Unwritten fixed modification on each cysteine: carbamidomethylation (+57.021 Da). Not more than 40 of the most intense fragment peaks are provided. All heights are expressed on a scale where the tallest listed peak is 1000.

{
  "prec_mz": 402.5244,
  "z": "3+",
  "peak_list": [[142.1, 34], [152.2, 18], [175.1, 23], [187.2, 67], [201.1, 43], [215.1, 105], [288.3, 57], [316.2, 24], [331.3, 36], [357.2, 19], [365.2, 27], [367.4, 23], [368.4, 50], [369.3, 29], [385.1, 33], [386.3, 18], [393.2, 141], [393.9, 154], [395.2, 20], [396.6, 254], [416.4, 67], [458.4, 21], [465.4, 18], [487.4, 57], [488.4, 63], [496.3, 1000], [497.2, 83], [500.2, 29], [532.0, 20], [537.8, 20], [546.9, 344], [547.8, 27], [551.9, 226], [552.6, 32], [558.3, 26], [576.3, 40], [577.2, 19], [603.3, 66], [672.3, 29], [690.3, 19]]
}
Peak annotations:
175.1,y1+ +R
500.2,y4+ +MHG
316.2,y5++ +M
416.4,y7++ +SL
496.3,y8++ +C
546.9,y9++ +T
215.1,b2+ +LT
288.3,b5++ +CSL
187.2,a2+
396.6,parent-H2O+++
Best candidate: LTCSLMMHGR, very high, 99%
Modifications: only the fixed ones; Molecular formula: C48H84N16O14S3; Calculated mass: 1204.5515 Da; Matched intensity: 58%; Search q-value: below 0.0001; Measured neutral mass: 1204.551 Da; Order not fixed by the main ion series: S4-L5, M7-G9

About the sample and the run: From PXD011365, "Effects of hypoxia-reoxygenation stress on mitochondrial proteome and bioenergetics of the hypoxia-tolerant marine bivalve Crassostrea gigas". The sample was prepared from Magallana gigas. Sample conditions: material: gill mitochondria; extract: phosphoprotein-enriched mitochondrial proteins. The protease here was trypsin. Fragment m/z values are accurate only to about 0.5.